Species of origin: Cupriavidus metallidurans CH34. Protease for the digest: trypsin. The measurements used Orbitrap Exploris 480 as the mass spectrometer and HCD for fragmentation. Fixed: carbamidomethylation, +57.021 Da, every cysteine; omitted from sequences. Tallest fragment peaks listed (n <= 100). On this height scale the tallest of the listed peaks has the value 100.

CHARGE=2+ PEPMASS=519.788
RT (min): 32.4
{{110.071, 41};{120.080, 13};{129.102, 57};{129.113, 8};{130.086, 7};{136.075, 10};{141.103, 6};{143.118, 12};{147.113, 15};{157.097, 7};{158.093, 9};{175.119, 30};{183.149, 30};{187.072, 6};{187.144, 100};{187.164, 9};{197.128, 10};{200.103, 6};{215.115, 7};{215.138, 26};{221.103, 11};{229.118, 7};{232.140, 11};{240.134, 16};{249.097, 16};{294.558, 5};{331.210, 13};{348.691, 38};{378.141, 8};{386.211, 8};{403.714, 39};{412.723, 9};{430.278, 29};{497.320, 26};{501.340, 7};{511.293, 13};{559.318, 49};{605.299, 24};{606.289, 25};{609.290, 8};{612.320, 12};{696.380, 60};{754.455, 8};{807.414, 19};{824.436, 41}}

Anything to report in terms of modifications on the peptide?
The answer is no.

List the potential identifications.
  TLQHEVVGR, 99%

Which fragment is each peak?
ion	m/z
immonium H	110.071
int. VG-28	129.102
immonium R	129.113
int. VG	157.097
y1-17	158.093
y1	175.119
a2	187.144
b2-18	197.128
y2-17	215.115
b2	215.138
int. EV	229.118
y2	232.140
y3	331.210
y6^2	348.691
y7-18^2	403.714
y7^2	412.723
y4	430.278
y5	559.318
b5	609.290
y6	696.380
y7-17	807.414
y7	824.436